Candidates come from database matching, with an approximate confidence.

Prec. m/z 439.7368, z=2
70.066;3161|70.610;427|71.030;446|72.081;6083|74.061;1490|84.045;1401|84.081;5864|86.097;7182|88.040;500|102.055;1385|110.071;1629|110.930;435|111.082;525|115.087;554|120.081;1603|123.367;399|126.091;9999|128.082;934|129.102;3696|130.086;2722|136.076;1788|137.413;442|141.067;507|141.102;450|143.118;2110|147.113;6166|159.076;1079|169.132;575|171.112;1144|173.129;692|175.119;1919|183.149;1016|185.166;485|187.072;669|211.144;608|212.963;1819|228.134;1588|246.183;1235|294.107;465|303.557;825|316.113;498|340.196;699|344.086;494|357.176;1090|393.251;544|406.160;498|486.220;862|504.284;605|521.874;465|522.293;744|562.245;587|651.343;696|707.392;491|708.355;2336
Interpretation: K[+42.0106]GEEFVK, probability 65% or [+42.0106]-KGEEFVK, probability 25%
These differ only in where the modification sits.
Protein's organism: Bos taurus
Observed mass: 877.459 Da
Peak assignments (first sequence): 147.113 [y1], 246.183 [y2], 393.251 [y3], 522.293 [y4], 651.343 [y5], 708.355 [y6], 228.134 [b2], 357.176 [b3], 486.220 [b4], 129.102 [y1-H2O], 130.086 [y1-NH3], 504.284 [y4-H2O], 143.118 [a1], 316.113 [int GEE], 406.160 [int EEF], 72.081 [immonium V], 84.045 [immonium E-H2O], 84.081 [immonium K-NH3], 102.055 [immonium E], 120.081 [immonium F], 126.091 [immonium K(ac)-NH3]

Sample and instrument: Sample: Bos taurus. Conditions of this sample: strain: German Holstein; material: kidney cortex and medulla; medium: total mixed ration, 15% crude protein. Proteolysis was carried out with trypsin. Instrument: Q Exactive HF.